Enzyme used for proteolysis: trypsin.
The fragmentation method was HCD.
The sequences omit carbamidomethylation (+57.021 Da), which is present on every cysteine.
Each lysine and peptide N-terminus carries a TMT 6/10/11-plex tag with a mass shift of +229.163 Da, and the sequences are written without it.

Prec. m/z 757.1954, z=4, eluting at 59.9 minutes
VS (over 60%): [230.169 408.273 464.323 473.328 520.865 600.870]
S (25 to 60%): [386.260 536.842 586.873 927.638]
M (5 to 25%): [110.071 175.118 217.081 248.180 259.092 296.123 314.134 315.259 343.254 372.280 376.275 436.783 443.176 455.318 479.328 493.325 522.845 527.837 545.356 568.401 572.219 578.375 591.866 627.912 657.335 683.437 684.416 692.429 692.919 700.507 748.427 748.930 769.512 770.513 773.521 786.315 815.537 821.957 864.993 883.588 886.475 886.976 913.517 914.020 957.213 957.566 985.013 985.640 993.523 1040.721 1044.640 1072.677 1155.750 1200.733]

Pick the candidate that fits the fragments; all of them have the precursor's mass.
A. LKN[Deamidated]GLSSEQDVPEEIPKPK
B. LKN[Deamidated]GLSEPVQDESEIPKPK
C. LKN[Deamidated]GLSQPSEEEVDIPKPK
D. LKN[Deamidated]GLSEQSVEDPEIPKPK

(C)
b and y ions matched: 16 for A, 16 for B, 27 for C and 16 for D.

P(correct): 99%
Peak annotations: 376.275 is y1, 473.328 is y2, 927.638 is y4, 464.323 is y4^2+, 1040.721 is y5, 520.865 is y5^2+, 1155.750 is y6, 578.375 is y6^2+, 627.912 is y7^2+, 692.429 is y8^2+, 864.993 is y11^2+, 913.517 is y12^2+, 343.254 is b1, 700.507 is b2, 815.537 is b3, 408.273 is b3^2+, 436.783 is b4^2+, 985.640 is b5, 493.325 is b5^2+, 1072.677 is b6, 536.842 is b6^2+, 1200.733 is b7, 600.870 is b7^2+, 692.919 is b9^2+, 821.957 is b11^2+, 886.475 is b12^2+, 993.523 is b14^2+, 455.318 is y2-18, 527.837 is b6-18^2+, 591.866 is b7-18^2+, 748.427 is b10-18^2+, 985.013 is b14-17^2+, 315.259 is a1, 217.081 is int(SE), 259.092 is int(EE), 296.123 is int(PSE-18), 314.134 is int(PSE), 443.176 is int(PSEE), 568.401 is int(IPK), 572.219 is int(PSEEE), 230.169 is whole tag, 748.930 is b10-18^2+ isotope, 886.976 is b12^2+ isotope, 914.020 is y12^2+ isotope